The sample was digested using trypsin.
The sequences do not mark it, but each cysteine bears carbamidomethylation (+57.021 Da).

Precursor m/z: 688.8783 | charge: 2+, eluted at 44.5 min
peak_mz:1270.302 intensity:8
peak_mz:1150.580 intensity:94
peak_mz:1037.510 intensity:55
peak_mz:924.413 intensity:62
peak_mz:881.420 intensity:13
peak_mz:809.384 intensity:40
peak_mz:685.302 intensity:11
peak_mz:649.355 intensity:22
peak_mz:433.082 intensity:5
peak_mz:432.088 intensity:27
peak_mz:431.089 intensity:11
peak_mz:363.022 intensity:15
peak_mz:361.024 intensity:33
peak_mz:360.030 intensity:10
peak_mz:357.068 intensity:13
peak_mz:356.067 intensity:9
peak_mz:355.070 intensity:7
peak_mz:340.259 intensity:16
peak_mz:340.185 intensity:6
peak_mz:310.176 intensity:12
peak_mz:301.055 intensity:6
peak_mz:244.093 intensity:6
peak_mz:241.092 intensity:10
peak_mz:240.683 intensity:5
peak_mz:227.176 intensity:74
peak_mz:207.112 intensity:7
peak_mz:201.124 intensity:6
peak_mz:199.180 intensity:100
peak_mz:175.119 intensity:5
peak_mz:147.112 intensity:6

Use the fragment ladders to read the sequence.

For the precursor at m/z 688.8783 in charge state 2+, the neutral mass is 1375.742 Da.

Here is the y series, read from the C-terminus and starting from water plus a proton (19.018):
y1 147.112: +128.094 = K
y2 310.176: +163.064 = Y
y? 649.355: +339.179 = unidentified residues
y? 809.384: +160.029 = C(+57.02)
y? 924.413: +115.029 = D
y? 1150.580: +226.167 = a mass that would fit L/I + L/I
The last y ion falls 226.17 short of MH+, which corresponds to a mass that would fit L/I + L/I

b ions, from the N-terminus, starting at a proton (1.007):
b2 227.176: +226.169 = a mass that would fit L/I + L/I
b3 340.259: +113.083 = L/I

Joining the ladders at b 340.259 and y 924.413: 113.08 = L/I

Sequence with mass gaps: (226.169 Da)LLDC(339.179 Da)YK. L stands for leucine or isoleucine, which have the same mass.

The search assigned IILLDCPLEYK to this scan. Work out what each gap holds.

Gap 226.169 -> II (226.168)
Gap 339.179 -> PLE (339.179)
Its calculated mass is 1375.742 Da, and the precursor gives 1375.742.

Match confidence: secure
Fragment ions:
- 147.112: y1
- 199.180: a2
- 227.176: b2
- 310.176: y2
- 340.185: PLE internal
- 340.259: b3
- 649.355: y5
- 809.384: y6
- 924.413: y7
- 1150.580: y9